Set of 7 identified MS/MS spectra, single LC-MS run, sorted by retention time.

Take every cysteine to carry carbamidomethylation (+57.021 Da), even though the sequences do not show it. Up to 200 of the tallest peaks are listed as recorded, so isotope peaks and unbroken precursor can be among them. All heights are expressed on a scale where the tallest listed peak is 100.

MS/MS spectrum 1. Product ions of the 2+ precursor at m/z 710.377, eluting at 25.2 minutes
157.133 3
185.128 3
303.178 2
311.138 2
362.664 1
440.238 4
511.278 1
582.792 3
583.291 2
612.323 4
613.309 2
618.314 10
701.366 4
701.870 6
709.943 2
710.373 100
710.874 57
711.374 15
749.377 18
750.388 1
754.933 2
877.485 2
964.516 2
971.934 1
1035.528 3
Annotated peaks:
a2 157.133
b2 185.128
y3 303.178
y4 440.238
y5 511.278
y11(2+) 582.792
y11(2+) M+1 583.291
y6 612.323
y12(2+) 618.314
prec-18(2+) 701.366
prec-17(2+) 701.870
prec(2+) 710.373
prec(2+) M+1 710.874
prec(2+) M+2 711.374
y7 749.377
y8 877.485
y9 964.516
y10 1035.528
Ranked matches:
1. ALAEASKHTAHGAR (secure, 99%)
Mods: none; Bonds covered: 10 of 13; Taxon: Pseudomonas putida

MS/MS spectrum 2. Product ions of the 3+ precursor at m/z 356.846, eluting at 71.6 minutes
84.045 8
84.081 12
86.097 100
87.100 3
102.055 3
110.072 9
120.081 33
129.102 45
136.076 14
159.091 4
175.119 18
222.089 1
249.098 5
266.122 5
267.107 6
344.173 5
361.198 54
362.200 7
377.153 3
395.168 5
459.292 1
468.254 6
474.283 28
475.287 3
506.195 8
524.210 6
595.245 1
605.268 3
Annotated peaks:
imm E-18 84.045
imm L/I 86.097
imm L/I M+1 87.100
a1 102.055
imm H 110.072
imm W 159.091
y1 175.119
b2-18 249.098
b2 267.107
y2-17 344.173
y2 361.198
y2 M+1 362.200
b3-18 377.153
b3 395.168
y3 474.283
y3 M+1 475.287
b4-18 506.195
b4 524.210
b5 595.245
Ranked matches:
1. EHQEALWR (secure, 99%)
Mods: none; Bonds covered: 6 of 7

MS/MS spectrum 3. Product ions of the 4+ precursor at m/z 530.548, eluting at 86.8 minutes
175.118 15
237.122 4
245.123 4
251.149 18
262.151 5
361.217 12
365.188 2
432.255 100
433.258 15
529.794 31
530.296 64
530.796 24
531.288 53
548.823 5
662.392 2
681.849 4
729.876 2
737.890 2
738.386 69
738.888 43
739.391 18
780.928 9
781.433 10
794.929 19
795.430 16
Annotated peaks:
y1 175.118
y2-17 245.123
b2 251.149
y2 262.151
y3 361.217
b3 365.188
y4 432.255
y4 M+1 433.258
b13-17(2+) 729.876
b13(2+) 738.386
b13(2+) M+1 738.888
b13(2+) M+2 739.391
b14(2+) 794.929
b14(2+) M+1 795.430
Ranked matches:
1. LHNLKQVERADGNLVAVSR (probable, 90%)
Mods: none; Bonds covered: 8 of 18; Taxon: Pseudomonas putida

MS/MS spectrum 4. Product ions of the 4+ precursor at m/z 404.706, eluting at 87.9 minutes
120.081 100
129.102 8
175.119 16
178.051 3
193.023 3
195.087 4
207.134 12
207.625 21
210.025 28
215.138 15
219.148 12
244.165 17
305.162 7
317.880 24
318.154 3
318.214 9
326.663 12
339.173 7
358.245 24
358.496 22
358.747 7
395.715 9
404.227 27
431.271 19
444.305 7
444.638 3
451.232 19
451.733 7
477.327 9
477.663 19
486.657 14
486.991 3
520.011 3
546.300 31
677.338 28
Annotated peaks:
imm F 120.081
y1 175.119
internal-GH 195.087
y3-17(2+) 207.625
y5(2+) 339.173
y6(2+) 395.715
y3 431.271
y7-18(2+) 451.232
y7-18(2+) M+1 451.733
y4 546.300
y5 677.338
Ranked matches:
1. FGHNQLELMDQKR (probable, 90%)
Mods: none; Bonds covered: 5 of 12; Taxon: Pseudomonas putida

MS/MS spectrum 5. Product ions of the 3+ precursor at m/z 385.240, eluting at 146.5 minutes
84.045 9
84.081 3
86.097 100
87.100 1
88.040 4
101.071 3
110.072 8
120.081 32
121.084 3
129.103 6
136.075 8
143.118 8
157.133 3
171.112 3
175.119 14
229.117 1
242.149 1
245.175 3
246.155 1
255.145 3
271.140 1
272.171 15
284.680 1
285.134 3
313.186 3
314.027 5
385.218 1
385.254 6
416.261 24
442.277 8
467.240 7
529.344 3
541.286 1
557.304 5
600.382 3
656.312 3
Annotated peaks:
imm Q-17 84.045
imm L/I 86.097
imm L/I M+1 87.100
imm Q 101.071
a2 143.118
b2 171.112
y1 175.119
internal-GIA 242.149
y2 246.155
internal-AAQ 271.140
internal-QAL 313.186
y4 416.261
y5 529.344
y6 600.382
Ranked matches:
1. IGIAAQALGIAR (secure, 99%)
Mods: none; Bonds covered: 6 of 11; Taxon: Pseudomonas putida

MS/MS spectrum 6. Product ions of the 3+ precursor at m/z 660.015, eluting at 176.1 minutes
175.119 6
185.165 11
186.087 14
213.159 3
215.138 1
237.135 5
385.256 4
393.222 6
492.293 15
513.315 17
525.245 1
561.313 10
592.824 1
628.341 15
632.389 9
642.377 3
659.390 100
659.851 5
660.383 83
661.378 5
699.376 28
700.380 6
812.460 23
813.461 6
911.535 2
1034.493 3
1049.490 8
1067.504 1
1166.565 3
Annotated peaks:
y1 175.119
internal-VI-28 185.165
internal-VI 213.159
a2 215.138
y3 385.256
y4 513.315
b9-18(2+) 525.245
y5 628.341
y6 699.376
y6 M+1 700.380
y7 812.460
y7 M+1 813.461
y8 911.535
b9-18 1049.490
b9 1067.504
b10 1166.565
Ranked matches:
1. LEAKFDDFTVIADQPIR (probable, 90%)
Mods: none; Bonds covered: 7 of 16; Taxon: Pseudomonas putida

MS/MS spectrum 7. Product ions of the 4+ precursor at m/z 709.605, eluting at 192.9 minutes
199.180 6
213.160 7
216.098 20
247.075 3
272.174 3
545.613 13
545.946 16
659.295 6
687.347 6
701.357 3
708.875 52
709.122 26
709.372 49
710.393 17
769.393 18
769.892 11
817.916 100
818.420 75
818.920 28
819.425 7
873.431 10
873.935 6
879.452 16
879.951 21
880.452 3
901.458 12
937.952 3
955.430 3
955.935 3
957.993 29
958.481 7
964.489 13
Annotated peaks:
b2 247.075
y2 272.174
y14(3+) 545.613
y14(3+) M+1 545.946
b6 659.295
y13(2+) 769.393
y13(2+) M+1 769.892
y14(2+) 817.916
y14(2+) M+1 818.420
y14(2+) M+2 818.920
y14(2+) M+3 819.425
b8 873.431
y16-17(2+) 937.952
Ranked matches:
1. MDVALEITAQEPPDVFNHNLETVPR (probable, 90%)
Mods: none; Bonds covered: 6 of 24; Taxon: Pseudomonas putida

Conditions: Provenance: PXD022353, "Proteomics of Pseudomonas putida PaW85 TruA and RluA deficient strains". Source species: Pseudomonas putida KT2440. Sample conditions: strain: PaW85 (KT2440 isogenic); material: whole cells; genotype: truA deletion; medium: M9 glucose + casamino acids; time: mid-log phase. The sample was digested using trypsin. Instrument used: LTQ Orbitrap XL.